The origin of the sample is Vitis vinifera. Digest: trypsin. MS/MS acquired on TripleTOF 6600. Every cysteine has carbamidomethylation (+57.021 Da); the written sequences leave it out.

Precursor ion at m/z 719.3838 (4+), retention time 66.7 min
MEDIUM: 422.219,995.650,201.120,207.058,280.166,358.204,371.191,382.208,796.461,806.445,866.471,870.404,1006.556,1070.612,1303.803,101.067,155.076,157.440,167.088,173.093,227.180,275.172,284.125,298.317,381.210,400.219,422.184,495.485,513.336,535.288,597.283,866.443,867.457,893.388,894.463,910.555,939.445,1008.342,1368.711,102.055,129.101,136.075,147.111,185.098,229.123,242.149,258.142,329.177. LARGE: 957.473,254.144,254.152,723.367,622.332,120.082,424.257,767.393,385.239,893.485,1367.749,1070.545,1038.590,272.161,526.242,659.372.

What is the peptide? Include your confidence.
1) ATVIGAPEGLEIQVEPSILSFTSLM(ox)QK (prob. 0.99)

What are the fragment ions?
957.47 = y8+; 254.15 = b3-H2O+; 723.37 = y6+; 622.33 = y5+; 120.08 = imm F; 424.26 = b5-H2O+; 385.24 = b4+; 893.49 = y8-CH4SO+; 1367.75 = y12+; 1070.55 = y9+; 272.16 = b3+; 659.37 = y6-CH4SO+; 422.22 = y3+; 201.12 = internal TV; 358.20 = y3-CH4SO+; 371.19 = internal EIQ; 806.45 = y7-CH4SO+; 870.40 = y7+; 1006.56 = y9-CH4SO+; 155.08 = b2-H2O+; 173.09 = b2+; 227.18 = internal IL; 275.17 = y2+; 284.13 = internal PEG; 535.29 = y4+; 939.45 = y8-H2O+; 102.06 = imm E; 129.10 = y1-H2O+; 147.11 = y1+; 229.12 = internal VE; 242.15 = internal IQ; 258.14 = y2-NH3+

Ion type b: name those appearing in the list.
b2, b3 and b4.

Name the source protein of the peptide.
Cucumisin (VIT_13s0019g02490, F6HNS9), residues 674 to 700 (not unique: other genes encoding it, 1).

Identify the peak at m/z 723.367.
At m/z 723.367 the ion is y6+, which denotes the last 6 residues (TSLMQK), charge 1+.